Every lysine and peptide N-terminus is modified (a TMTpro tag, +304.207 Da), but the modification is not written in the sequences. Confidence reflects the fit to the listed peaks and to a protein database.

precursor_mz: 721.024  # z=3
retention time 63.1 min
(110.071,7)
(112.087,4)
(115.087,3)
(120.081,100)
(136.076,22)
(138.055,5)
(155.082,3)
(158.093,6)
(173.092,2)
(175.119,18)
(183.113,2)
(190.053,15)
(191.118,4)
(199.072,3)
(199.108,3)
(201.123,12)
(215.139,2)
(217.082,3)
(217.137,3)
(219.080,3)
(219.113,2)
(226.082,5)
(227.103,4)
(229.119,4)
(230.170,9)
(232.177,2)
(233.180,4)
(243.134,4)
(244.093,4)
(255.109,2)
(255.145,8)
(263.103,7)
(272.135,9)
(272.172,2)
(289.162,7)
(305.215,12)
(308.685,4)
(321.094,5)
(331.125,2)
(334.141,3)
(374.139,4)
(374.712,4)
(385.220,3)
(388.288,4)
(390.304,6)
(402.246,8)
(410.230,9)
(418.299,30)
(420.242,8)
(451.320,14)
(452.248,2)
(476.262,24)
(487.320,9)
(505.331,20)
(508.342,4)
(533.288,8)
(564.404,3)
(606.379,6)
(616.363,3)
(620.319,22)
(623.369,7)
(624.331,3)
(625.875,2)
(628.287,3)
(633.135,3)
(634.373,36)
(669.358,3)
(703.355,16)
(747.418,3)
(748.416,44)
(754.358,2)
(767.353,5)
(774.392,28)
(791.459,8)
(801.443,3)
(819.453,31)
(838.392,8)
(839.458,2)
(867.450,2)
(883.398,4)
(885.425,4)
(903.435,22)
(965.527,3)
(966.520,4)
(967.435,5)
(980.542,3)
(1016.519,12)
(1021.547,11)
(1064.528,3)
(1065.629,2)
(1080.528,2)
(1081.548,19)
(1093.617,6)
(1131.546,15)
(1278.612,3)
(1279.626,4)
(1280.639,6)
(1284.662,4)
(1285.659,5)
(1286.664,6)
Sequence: LSENAFDLEAM[Oxidation]SMLNR, probability 99%
Modified residues: oxidation on M11; Matched intensity: 69%; Cleavages seen: 15 of 15; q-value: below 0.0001; Taxon: Homo sapiens; Observed mass: 2160.050 Da; Residues whose order the peaks leave open: none
Peak annotations: 175.119 is y1; 289.162 is y2; 402.246 is y3; 533.288 is y4; 620.319 is y5; 767.353 is y6; 838.392 is y7; 967.435 is y8; 1080.528 is y9; 418.299 is b1; 505.331 is b2; 634.373 is b3; 748.416 is b4; 819.453 is b5; 966.520 is b6; 1081.548 is b7; 158.093 is y1-NH3; 272.135 is y2-NH3; 385.220 is y3-NH3; 703.355 is y6-CH4SO; 774.392 is y7-CH4SO; 903.435 is y8-CH4SO; 1016.519 is y9-CH4SO; 1131.546 is y10-CH4SO; 1278.612 is y11-CH4SO; 487.320 is b2-H2O; 616.363 is b3-H2O; 801.443 is b5-H2O; 1064.528 is b7-NH3; 390.304 is a1; 606.379 is a3; 791.459 is a5; 191.118 is AF-CO internal; 199.072 is SE-H2O internal; 201.123 is DL-CO internal; 215.139 is LE-CO internal; 217.082 is SE internal; 219.080 is AM[Oxidation] internal; 219.113 is AF internal; 226.082 is EN-H2O internal; 229.119 is DL internal; 243.134 is LE internal; 244.093 is EN internal; 263.103 is FD internal; 331.125 is SEN internal; 334.141 is AFD internal; 112.087 is immonium R-NH3; 120.081 is immonium F; 305.215 is cleaved tag; 1279.626 is y11-CH4SO 13C

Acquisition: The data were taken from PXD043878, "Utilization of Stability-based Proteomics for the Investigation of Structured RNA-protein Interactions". Species sampled: Homo sapiens. The sample: strain: LNCaP; material: nuclear lysate. Digest: trypsin. The fragmentation method was HCD, and the measurements were made on Orbitrap Exploris 480.